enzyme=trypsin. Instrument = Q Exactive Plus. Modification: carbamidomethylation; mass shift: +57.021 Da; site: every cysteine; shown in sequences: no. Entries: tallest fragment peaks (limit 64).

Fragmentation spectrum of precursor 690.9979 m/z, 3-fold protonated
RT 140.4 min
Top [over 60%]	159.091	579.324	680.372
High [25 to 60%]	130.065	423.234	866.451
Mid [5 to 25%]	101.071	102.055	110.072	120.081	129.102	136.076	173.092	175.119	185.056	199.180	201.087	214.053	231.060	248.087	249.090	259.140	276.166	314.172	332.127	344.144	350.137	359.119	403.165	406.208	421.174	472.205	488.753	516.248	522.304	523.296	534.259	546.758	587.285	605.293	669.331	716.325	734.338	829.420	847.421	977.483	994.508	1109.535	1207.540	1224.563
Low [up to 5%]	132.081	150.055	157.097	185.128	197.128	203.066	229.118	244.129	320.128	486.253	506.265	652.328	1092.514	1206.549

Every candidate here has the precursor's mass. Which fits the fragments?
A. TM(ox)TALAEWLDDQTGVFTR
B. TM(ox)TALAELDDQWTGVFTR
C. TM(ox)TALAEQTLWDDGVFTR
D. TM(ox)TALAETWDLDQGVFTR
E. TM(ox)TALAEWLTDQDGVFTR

Option B. Matched b and y ions: 13 for A, 18 for B, 12 for C, 12 for D and 12 for E.

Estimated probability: 99%
Interpreted peaks: 101.071 -> imm. Q, 102.055 -> imm. E, 120.081 -> imm. F, 129.102 -> int(GV-CO), 157.097 -> int(GV), 159.091 -> imm. W, 173.092 -> int(TA), 175.119 -> y1, 185.128 -> int(AL), 201.087 -> int(AE), 203.066 -> int(DD-CO), 229.118 -> int(LD), 231.060 -> int(DD), 249.090 -> b2, 259.140 -> y2-NH3, 276.166 -> y2, 314.172 -> int(LAE), 320.128 -> int(M(ox)TA), 332.127 -> b3-H2O, 344.144 -> int(LDD), 350.137 -> b3, 359.119 -> int(DDQ), 403.165 -> b4-H2O, 406.208 -> y3-NH3, 421.174 -> b4, 423.234 -> y3, 472.205 -> int(LDDQ), 488.753 -> y8-H2O^2, 506.265 -> a5, 516.248 -> b5-H2O, 522.304 -> y4, 534.259 -> b5, 546.758 -> y9-NH3^2, 579.324 -> y5, 587.285 -> b6-H2O, 605.293 -> b6, 669.331 -> y11^2, 680.372 -> y6, 716.325 -> b7-H2O, 734.338 -> b7, 847.421 -> b8, 866.451 -> y7, 977.483 -> y8-NH3, 994.508 -> y8, 1092.514 -> y9-NH3, 1109.535 -> y9, 1206.549 -> y10-H2O, 1207.540 -> y10-NH3, 1224.563 -> y10